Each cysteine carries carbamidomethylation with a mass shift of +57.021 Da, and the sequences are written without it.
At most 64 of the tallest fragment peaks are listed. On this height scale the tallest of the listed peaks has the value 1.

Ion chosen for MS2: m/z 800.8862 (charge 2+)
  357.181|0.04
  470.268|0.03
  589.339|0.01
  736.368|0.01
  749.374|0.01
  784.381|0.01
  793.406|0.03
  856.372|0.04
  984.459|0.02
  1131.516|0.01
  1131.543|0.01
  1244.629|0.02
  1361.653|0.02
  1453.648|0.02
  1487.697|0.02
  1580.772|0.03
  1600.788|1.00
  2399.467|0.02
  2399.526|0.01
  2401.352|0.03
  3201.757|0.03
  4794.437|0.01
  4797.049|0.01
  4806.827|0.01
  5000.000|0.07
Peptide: LQDLFKEFGCESK
Certainty: probable, 90%
PTMs: only the fixed ones
Backbone bonds with an ion: 5 of 12
Identified fragments:
m/z 357.181: b3
m/z 470.268: b4
m/z 856.372: y7
m/z 984.459: y8
m/z 1131.516: y9
m/z 1244.629: y10
m/z 1487.697: y12
m/z 1600.788: parent

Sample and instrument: The sample was prepared from Arabidopsis thaliana. The sample: material: seedlings; time: 10 days; extract: anti-GFP immunoprecipitation. Digestion: trypsin. Fragmentation by CID; spectra measured on timsTOF Pro.